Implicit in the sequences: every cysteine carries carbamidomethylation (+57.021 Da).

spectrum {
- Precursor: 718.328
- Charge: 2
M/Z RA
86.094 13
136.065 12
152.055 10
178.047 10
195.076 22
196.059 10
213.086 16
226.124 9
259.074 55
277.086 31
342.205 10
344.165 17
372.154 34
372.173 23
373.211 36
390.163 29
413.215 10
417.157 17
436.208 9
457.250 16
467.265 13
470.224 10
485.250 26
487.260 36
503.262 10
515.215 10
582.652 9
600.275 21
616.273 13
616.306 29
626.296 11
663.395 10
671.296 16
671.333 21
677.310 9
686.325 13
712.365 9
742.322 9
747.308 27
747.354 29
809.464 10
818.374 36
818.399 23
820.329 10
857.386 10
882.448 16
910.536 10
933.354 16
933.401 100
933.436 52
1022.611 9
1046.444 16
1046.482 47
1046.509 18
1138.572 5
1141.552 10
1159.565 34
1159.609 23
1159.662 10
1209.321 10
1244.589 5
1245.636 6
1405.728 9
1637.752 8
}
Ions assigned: 86.094 is imm. L/I | 213.086 is b2-CH4SO | 259.074 is b2-H2O | 277.086 is b2 | 342.205 is internal LLD | 372.154 is b3-H2O | 373.211 is y3 | 390.163 is b3 | 470.224 is y4-NH3 | 485.250 is b4-H2O | 487.260 is y4 | 503.262 is b4 | 600.275 is b5-H2O | 671.296 is b6-H2O | 686.325 is parent-CH4SO 2+ | 818.374 is y7 | 933.401 is y8 | 1046.482 is y9 | 1141.552 is y10-H2O | 1159.565 is y10
Call: EM[Oxidation]LLDAMENPEK
Match confidence: 99%
Also possible: none close
Calculated monoisotopic mass: 1434.6371 Da
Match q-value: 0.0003
Precursor neutral mass: 1434.641 Da
Order not fixed by the main ion series: E1-M2, A6-E8, P10-K12

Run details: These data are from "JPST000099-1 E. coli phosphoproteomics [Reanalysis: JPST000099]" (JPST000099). Taxon: Escherichia coli. Sample details: extract: phosphopeptide enrichment. The proteins had been digested by trypsin. The instrument was TripleTOF 5600.